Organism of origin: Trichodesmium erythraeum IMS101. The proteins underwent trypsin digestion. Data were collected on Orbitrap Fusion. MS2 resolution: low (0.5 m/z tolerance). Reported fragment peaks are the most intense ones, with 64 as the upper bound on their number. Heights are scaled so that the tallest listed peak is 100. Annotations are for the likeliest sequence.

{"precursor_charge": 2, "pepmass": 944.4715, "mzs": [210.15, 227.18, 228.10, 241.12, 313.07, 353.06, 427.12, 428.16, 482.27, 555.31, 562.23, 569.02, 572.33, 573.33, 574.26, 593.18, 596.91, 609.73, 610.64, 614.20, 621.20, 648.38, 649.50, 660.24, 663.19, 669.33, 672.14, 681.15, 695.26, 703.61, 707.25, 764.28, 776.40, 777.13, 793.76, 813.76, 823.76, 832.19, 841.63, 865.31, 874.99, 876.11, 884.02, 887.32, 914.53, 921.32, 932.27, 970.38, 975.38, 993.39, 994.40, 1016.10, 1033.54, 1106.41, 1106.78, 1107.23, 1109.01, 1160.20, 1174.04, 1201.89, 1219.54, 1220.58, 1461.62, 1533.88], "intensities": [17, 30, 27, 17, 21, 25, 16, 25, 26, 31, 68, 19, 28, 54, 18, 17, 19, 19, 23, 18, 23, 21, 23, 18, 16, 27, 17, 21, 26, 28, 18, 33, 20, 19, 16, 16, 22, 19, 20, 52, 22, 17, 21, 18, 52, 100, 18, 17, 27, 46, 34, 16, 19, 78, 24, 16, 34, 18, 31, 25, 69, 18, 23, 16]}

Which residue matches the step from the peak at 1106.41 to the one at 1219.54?
The spacing of 113.13 matches leucine or isoleucine (L/I), whose residue mass is 113.08.

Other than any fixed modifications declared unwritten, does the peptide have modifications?
Negative.

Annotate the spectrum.
1106.41 is y10; 1219.54 is y11; 562.23 is y5; 865.31 is y8; 993.39 is y9; 994.40 is y9+i; 764.28 is y7; 669.33 is b6; 228.10 is b2; 975.38 is y9-H2O; 1461.62 is y13; 660.24 is y6-NH3; 1220.58 is y11+i; 210.15 is b2-H2O; 427.12 is b4

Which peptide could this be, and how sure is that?
VQQANQILQTSDAAMNR 99%

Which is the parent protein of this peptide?
Methyl-accepting chemotaxis sensory transducer with GAF sensor (Tery_0715, Q118C6), residues 1097 to 1113.